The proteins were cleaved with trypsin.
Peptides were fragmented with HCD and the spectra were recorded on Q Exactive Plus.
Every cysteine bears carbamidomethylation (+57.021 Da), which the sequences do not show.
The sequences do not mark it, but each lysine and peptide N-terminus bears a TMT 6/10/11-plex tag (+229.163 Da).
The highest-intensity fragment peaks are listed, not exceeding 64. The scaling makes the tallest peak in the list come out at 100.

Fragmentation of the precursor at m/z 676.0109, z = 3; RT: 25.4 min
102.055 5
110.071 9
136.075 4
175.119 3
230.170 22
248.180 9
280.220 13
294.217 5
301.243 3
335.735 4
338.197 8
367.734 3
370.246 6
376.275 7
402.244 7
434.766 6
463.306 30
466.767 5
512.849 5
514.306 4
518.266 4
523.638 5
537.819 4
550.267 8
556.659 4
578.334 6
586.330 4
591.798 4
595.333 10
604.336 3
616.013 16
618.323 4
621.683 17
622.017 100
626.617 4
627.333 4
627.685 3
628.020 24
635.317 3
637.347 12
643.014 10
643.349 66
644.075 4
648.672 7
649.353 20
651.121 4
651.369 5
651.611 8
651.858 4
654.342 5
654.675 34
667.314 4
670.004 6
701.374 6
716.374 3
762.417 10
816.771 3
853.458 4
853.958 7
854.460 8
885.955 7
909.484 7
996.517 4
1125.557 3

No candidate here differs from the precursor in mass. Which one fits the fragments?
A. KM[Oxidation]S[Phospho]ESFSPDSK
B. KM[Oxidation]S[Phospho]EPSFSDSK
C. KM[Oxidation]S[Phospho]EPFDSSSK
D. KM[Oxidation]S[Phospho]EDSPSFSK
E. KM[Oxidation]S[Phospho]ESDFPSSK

Chosen: A (KM[Oxidation]S[Phospho]ESFSPDSK). Matched b and y ions by option: 10 for A, 7 for B, 6 for C, 6 for D and 7 for E.

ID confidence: secure, 99%
Fragment matches:
643.349 → precursor-H3PO4+++
654.675 → precursor-CH4SO+++
463.306 → y2
230.170 → cleaved tag
762.417 → y5
338.197 → y4++
550.267 → b5-H2O++
376.275 → y1
402.244 → b3-H3PO4++
909.484 → y6
670.004 → precursor-H2O+++
578.334 → y3
466.767 → b4-H3PO4++
294.217 → b1++
102.055 → E immonium
996.517 → y7
627.333 → b7-H3PO4++
667.314 → b7-H2O++
367.734 → b2++
1125.557 → y8